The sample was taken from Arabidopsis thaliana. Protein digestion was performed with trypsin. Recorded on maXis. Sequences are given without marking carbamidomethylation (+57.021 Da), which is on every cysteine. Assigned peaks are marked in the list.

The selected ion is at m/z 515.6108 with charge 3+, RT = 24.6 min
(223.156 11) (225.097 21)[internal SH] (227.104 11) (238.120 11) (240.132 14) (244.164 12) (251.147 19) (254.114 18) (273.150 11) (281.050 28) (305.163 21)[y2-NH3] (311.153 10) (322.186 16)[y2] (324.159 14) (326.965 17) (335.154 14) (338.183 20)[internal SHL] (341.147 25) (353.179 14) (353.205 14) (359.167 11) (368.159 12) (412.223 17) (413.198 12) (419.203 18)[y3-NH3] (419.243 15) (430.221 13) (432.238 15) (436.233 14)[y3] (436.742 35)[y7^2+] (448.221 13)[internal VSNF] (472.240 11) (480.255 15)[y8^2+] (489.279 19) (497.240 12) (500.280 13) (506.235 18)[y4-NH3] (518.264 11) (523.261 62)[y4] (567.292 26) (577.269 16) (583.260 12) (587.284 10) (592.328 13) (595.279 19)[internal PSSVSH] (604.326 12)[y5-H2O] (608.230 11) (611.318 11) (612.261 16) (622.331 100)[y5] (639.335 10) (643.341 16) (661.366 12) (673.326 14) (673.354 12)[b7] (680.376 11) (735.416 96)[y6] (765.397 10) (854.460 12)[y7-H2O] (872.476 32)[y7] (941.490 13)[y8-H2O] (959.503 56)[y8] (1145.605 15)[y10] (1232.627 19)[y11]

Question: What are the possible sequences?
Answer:
1) KSPSSVSHLVSNFR, secure, 99%

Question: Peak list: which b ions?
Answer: b7.

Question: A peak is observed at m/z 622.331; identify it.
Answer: m/z 622.331 is identified as y5, representing the last 5 residues (VSNFR), charge 1+.

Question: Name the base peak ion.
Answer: At m/z 622.331: y5, corresponding to the last 5 residues (VSNFR), charge 1+.